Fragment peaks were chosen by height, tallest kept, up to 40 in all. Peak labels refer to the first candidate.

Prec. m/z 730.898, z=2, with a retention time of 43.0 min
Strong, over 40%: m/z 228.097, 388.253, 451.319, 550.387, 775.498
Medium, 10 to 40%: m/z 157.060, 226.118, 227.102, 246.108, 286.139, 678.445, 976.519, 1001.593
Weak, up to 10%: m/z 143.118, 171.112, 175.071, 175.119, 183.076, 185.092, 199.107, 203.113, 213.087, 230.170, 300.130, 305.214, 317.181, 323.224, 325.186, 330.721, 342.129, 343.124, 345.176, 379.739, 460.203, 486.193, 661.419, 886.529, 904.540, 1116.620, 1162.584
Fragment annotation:
451.319	y1
550.387	y2
678.445	y3
775.498	y4
904.540	y5
1001.593	y6
1116.620	y7
175.071	b2
246.108	b3
345.176	b4
460.203	b5
661.419	y3-NH3
886.529	y5-H2O
157.060	b2-H2O
228.097	b3-H2O
317.181	a4
143.118	internal AV-CO
171.112	internal AV
185.092	internal DP-CO
199.107	internal PE-CO
213.087	internal DP
226.118	internal PQ
227.102	internal PE
286.139	internal AVD
325.186	internal PQV
342.129	internal DPE
305.214	cleaved tag
Top hit: SSAVDPEPQVK[TMTpro]
Reliability: 99%
PTMs: a TMTpro tag on K11; Chemical formula: C57[13C]7H106N14[15N]2O22; Explained intensity: 78%; Protein's organism: Homo sapiens; Precursor neutral mass: 1459.781 Da; Order taken from the database: none

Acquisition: Source species: Homo sapiens. The digest was prepared with trypsin. Mass spectrometer: Orbitrap Exploris 480. Fragmentation method: HCD.